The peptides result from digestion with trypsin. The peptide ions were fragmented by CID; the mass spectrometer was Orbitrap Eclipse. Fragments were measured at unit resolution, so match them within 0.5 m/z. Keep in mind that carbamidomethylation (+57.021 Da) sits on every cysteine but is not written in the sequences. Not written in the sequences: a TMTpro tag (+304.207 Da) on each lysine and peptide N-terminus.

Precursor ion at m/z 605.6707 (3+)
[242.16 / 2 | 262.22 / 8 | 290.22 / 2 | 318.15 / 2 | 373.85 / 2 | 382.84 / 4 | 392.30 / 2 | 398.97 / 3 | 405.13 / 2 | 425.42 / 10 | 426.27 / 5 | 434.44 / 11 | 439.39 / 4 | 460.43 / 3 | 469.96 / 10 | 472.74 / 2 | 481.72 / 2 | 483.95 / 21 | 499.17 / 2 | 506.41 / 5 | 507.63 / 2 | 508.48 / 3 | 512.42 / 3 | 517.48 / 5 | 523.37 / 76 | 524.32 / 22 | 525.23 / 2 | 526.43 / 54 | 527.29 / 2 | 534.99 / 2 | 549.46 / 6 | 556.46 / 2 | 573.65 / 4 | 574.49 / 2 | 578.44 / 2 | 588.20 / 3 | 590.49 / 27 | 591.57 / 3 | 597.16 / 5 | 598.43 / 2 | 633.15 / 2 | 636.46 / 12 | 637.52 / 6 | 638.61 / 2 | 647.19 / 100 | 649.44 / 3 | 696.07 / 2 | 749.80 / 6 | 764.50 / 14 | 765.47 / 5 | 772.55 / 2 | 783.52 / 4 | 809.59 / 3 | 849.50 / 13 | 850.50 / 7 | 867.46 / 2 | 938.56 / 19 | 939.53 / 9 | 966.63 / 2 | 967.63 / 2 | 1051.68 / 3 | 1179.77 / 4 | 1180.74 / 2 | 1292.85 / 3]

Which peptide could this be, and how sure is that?
* LDFEEIQIPPGPR - 99%

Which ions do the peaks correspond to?
523.37: y5
262.22: y5++
636.46: y6
764.50: y7
382.84: y7++
439.39: y8++
809.59: b4
938.56: b5
469.96: b5++
1051.68: b6
526.43: b6++
1179.77: b7
590.49: b7++
1292.85: b8
647.19: b8++
772.55: b11++
506.41: y5-NH3
517.48: b6-H2O++
524.32: y5 isotope
637.52: y6 isotope
765.47: y7 isotope
939.53: b5 isotope
1180.74: b7 isotope